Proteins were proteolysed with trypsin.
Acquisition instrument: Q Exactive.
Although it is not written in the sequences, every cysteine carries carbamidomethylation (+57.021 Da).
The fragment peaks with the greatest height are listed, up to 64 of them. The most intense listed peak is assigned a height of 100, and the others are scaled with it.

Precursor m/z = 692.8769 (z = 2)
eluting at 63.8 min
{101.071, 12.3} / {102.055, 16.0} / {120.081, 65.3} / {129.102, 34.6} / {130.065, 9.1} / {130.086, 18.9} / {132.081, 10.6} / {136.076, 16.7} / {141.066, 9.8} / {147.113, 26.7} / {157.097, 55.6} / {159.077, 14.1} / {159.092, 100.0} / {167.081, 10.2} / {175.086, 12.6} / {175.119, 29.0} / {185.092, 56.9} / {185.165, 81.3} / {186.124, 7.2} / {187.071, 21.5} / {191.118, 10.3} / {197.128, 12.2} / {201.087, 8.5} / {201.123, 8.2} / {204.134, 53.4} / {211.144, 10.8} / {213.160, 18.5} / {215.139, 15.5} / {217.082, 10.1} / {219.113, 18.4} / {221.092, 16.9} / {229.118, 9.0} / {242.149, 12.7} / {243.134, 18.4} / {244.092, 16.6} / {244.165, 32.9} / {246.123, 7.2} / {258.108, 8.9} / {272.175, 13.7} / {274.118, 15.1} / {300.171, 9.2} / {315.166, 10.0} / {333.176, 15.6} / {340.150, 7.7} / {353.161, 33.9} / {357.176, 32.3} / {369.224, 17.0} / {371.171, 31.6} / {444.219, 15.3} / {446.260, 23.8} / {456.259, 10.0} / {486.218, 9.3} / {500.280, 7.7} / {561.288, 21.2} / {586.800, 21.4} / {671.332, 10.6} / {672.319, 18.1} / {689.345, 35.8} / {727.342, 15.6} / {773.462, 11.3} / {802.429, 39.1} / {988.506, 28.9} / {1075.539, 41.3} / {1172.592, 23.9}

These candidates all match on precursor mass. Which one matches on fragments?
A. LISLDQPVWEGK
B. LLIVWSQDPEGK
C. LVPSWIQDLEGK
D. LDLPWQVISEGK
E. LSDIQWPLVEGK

Candidate C, LVPSWIQDLEGK.

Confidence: high, 99%
Explained peaks:
ion	m/z
y1	147.113
y2	204.134
y3	333.176
y4	446.260
y5	561.288
y6	689.345
y7	802.429
y8	988.506
y9	1075.539
y10	1172.592
y10(2+)	586.800
b2	213.160
y1-18	129.102
y1-17	130.086
y2-18	186.124
y3-18	315.166
y6-18	671.332
y6-17	672.319
a2	185.165
internal PS-28	157.097
internal EG-28	159.077
internal PS-18	167.081
internal PS	185.092
internal EG	187.071
internal VP	197.128
internal DL-28	201.123
internal LE-28	215.139
internal DL	229.118
internal IQ	242.149
internal LE	243.134
internal QD	244.092
internal SW-28	246.123
internal WI-28	272.175
internal SW	274.118
internal WI	300.171
internal PSW-18	353.161
internal IQD	357.176
internal PSW	371.171
internal QDLE	486.218
internal PSWIQD	727.342
imm Q	101.071
imm E	102.055
imm W	159.092